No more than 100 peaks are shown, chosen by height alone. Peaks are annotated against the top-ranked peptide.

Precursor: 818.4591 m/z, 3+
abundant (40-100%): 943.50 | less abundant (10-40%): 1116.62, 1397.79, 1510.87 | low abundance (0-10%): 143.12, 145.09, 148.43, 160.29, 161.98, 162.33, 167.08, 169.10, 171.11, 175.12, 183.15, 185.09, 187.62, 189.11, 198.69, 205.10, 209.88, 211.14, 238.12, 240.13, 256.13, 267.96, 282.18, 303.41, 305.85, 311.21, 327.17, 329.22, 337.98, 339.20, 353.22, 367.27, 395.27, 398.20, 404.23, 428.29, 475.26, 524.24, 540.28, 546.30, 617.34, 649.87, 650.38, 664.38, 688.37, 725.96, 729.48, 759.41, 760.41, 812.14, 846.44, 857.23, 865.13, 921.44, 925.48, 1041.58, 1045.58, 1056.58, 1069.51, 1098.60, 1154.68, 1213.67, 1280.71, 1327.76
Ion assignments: 145.09 (y3++) | 175.12 (y1+) | 546.30 (y6+) | 1056.58 (y12+) | 1397.79 (b12+)
Peptide matches:
#1 WTLRFLRPGRGGVSPGGLSVAGGR: 0.60
Measured neutral mass: 2452.355 Da

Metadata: The sample was prepared from Mus musculus. Desthiobiotinylated in vitro transcribed RNA probes on streptavidin beads incubated with differentiated CAD or N2a cell lysate; eluates TCA-precipitated, microwave-assisted trypsin digestion; nanoAcquity UPLC with Q Exactive, HCD; MaxQuant label-free. The sample: material: RNA pull-down eluate from differentiated neuronal cell lysate; extract: desthiobiotinylated RNA affinity purification. Proteins were digested with trypsin. The mass spectrometer used for acquisition was Q Exactive HF. Peaks come from MaxQuant's processed lists, in which most multiply charged fragments are given as 1+.